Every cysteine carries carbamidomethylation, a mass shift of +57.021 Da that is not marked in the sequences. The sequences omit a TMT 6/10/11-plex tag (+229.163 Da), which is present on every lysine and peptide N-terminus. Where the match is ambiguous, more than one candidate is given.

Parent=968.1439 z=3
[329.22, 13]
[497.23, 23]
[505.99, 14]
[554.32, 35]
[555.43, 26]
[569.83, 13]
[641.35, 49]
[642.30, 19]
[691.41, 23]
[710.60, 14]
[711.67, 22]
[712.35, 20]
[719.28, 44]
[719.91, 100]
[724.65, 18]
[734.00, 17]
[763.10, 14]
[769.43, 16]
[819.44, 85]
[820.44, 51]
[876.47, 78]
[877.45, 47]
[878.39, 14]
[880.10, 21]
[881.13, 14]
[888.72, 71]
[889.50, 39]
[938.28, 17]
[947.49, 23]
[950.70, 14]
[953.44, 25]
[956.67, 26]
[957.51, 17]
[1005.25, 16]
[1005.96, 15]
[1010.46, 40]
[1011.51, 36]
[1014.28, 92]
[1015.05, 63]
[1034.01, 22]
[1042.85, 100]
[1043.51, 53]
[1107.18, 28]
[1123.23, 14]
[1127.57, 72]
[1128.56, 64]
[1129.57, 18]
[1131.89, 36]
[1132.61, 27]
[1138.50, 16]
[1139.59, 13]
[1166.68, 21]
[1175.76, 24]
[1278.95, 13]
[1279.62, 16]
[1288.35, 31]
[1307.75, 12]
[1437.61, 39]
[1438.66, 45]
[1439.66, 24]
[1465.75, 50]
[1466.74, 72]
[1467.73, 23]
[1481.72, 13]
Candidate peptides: {"GFSGLQGPPGPPGSP[Oxidation]GEQGPSGASGPAGPR": 0.70}
Observed mass: 2901.410 Da
Annotated peaks: y3 at 329.22; y5 at 497.23; y6 at 554.32; y7 at 641.35; y8 at 712.35; y9 at 769.43; y11 at 953.44; y12 at 1010.46; y12^2 at 505.99; y13 at 1138.50; y13^2 at 569.83; y16 at 1437.61; y16^2 at 719.28; y17^2 at 763.10; y20^2 at 888.72; y23^2 at 1014.28; y24^2 at 1042.85; b5 at 691.41; b6 at 819.44; b7 at 876.47; b10 at 1127.57; b14 at 1465.75; b23^2 at 1131.89; y7 isotope at 642.30; b6 isotope at 820.44; b7 isotope at 877.45; b10 isotope at 1128.56; y13 isotope at 1139.59

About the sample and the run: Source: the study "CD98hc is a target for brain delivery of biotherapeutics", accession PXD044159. Species: Homo sapiens. The sample was digested using trypsin. Acquired on Orbitrap Fusion with CID. The fragment scans are low resolution (about ±0.5 m/z).